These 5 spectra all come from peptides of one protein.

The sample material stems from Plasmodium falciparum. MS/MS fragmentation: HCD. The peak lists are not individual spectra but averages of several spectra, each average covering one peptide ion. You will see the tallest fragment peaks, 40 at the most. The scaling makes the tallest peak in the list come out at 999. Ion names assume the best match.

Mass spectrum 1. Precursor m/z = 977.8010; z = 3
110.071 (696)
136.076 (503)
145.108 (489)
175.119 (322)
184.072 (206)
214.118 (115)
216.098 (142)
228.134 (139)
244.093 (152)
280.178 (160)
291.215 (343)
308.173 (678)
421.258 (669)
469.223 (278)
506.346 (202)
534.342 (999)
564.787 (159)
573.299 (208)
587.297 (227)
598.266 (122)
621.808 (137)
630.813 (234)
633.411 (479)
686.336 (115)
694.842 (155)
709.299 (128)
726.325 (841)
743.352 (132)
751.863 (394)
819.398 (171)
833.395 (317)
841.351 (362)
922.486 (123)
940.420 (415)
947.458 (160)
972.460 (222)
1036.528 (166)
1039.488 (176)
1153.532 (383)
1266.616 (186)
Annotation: 175.119 [y1], 469.223 [y3], 598.266 [y4], 726.325 [y5], 841.351 [y6], 940.420 [y7], 1039.488 [y8], 1153.532 [y9], 1266.616 [y10], 308.173 [b1], 421.258 [b2], 534.342 [b3], 633.411 [b4], 922.486 [b6], 1036.528 [b7], 587.297 [b8++], 630.813 [b9++], 694.842 [b10++], 751.863 [b11++], 833.395 [b12++], 709.299 [y5-NH3], 621.808 [b9-H2O++], 743.352 [b11-NH3++], 280.178 [a1], 506.346 [a3], 214.118 [NV internal], 216.098 [SQ internal], 228.134 [IN internal], 244.093 [EN internal], 110.071 [Imm-H], 136.076 [Imm-Y], 145.108 [intact tag]
Candidates:
1) [iTRAQ4plex]-YILVC[Carbamidomethyl]ENHSQNYINVVDQEYMR | 99%

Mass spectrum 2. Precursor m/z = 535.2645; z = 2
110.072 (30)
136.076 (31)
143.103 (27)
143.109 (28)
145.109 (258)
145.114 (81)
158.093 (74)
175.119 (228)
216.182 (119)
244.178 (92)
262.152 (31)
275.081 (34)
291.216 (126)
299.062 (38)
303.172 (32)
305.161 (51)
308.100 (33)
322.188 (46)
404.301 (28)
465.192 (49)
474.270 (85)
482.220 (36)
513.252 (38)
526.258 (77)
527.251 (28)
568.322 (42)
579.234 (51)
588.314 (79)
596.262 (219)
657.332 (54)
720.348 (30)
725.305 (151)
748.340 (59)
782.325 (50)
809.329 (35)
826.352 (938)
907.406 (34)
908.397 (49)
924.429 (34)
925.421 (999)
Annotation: 175.119 [y1], 322.188 [y2], 482.220 [y3], 596.262 [y4], 725.305 [y5], 826.352 [y6], 244.178 [b1], 474.270 [b3], 588.314 [b4], 748.340 [b5], 158.093 [y1-NH3], 305.161 [y2-NH3], 465.192 [y3-NH3], 579.234 [y4-NH3], 809.329 [y6-NH3], 216.182 [a1], 720.348 [a5], 526.258 [prec-H2O++], 275.081 [NC[Carbamidomethyl] internal], 145.109 [intact tag]
Candidates:
1) [iTRAQ4plex]-VTENC[Carbamidomethyl]FR | 99%

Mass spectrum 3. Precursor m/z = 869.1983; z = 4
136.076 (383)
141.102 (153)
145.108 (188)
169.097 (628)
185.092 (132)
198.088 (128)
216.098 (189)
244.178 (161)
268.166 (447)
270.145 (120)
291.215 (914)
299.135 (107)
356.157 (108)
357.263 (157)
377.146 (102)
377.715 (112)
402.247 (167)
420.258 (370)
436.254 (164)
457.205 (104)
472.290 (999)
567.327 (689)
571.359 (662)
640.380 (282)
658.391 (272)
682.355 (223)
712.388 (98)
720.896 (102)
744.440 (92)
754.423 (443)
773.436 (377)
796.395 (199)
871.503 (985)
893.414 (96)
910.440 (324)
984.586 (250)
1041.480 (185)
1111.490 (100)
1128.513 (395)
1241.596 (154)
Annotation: 291.215 [y1], 420.258 [y2], 567.327 [y3], 682.355 [y4], 796.395 [y5], 910.440 [y6], 1041.480 [y7], 1128.513 [y8], 1241.596 [y9], 244.178 [b1], 357.263 [b2], 472.290 [b3], 571.359 [b4], 658.391 [b5], 871.503 [b7], 984.586 [b8], 402.247 [y2-H2O], 893.414 [y6-NH3], 1111.490 [y8-NH3], 640.380 [b5-H2O], 754.423 [b6-H2O], 141.102 [PA-CO internal], 169.097 [PA internal], 198.088 [TN-H2O internal], 216.098 [TN internal], 268.166 [PAV internal], 270.145 [TPA internal], 377.146 [NDF internal], 136.076 [Imm-Y], 145.108 [intact tag]
Candidates:
1) [iTRAQ4plex]-VIDVSNVIGTNTTPAVYSGSLLSMNNDFEK[iTRAQ4plex] | 99%

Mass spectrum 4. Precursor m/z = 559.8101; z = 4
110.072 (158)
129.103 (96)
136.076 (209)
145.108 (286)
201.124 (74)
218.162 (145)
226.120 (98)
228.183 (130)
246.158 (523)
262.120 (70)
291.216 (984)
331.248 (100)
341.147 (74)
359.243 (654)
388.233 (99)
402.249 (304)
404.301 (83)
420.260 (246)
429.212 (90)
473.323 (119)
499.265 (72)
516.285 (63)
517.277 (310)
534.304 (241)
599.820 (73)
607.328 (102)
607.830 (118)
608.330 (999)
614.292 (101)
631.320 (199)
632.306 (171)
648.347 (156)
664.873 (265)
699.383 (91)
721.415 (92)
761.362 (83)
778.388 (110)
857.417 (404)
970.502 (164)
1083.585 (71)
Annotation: 291.216 [y1], 420.260 [y2], 534.304 [y3], 648.347 [y4], 246.158 [b1], 359.243 [b2], 699.383 [b5], 608.330 [b8++], 664.873 [b9++], 721.415 [b10++], 402.249 [y2-H2O], 516.285 [y3-H2O], 517.277 [y3-NH3], 631.320 [y4-NH3], 778.388 [y5-NH3], 599.820 [b8-NH3++], 218.162 [a1], 331.248 [a2], 226.120 [PQ internal], 262.120 [FN internal], 341.147 [PQD internal], 388.233 [K[iTRAQ4plex]D internal], 632.306 [DEK[iTRAQ4plex]D internal], 857.417 [PQDEK[iTRAQ4plex]D internal], 145.108 [intact tag]
Candidates:
1) [iTRAQ4plex]-TIPQDEK[iTRAQ4plex]DILFNNEK[iTRAQ4plex] | 99%

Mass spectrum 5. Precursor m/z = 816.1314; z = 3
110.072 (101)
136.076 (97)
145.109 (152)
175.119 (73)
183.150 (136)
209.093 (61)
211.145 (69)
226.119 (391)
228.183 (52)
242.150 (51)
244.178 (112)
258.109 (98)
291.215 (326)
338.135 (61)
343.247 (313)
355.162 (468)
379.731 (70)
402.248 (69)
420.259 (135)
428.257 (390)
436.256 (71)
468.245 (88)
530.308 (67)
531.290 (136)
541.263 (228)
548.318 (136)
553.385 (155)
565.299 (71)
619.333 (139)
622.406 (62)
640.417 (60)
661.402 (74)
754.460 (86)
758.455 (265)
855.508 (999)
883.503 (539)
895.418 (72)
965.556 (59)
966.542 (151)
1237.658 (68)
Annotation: 291.215 [y1], 420.259 [y2], 548.318 [y3], 661.402 [y4], 758.455 [y5], 379.731 [y5++], 855.508 [y6], 428.257 [y6++], 244.178 [b1], 343.247 [b2], 553.385 [b4], 640.417 [b5], 754.460 [b6], 883.503 [b7], 1237.658 [b10], 402.248 [y2-H2O], 530.308 [y3-H2O], 531.290 [y3-NH3], 965.556 [y7-H2O], 966.542 [y7-NH3], 622.406 [b5-H2O], 183.150 [PL-CO internal], 211.145 [PL internal], 226.119 [PQ internal], 242.150 [IQ internal], 258.109 [QE internal], 355.162 [EPQ internal], 436.256 [IQPP internal], 468.245 [PQEI internal], 541.263 [PLSNE internal], 565.299 [PPIQE internal], 145.109 [intact tag]
Candidates:
1) [iTRAQ4plex]-VVPLSNEPQEIIQPPIQEK[iTRAQ4plex] | 99%

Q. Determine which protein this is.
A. Merozoite surface protein P92 (PF92, Q8ID66).

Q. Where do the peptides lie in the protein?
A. VIDVSNVIGTNTTPAVYSGSLLSMNNDFEK (132-161), YILVCENHSQNYINVVDQEYMR (162-183), VTENCFR (411-417), TIPQDEKDILFNNEK (730-744), VVPLSNEPQEIIQPPIQEK (745-763).

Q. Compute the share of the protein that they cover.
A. 12% of the sequence (93 out of 796 residues).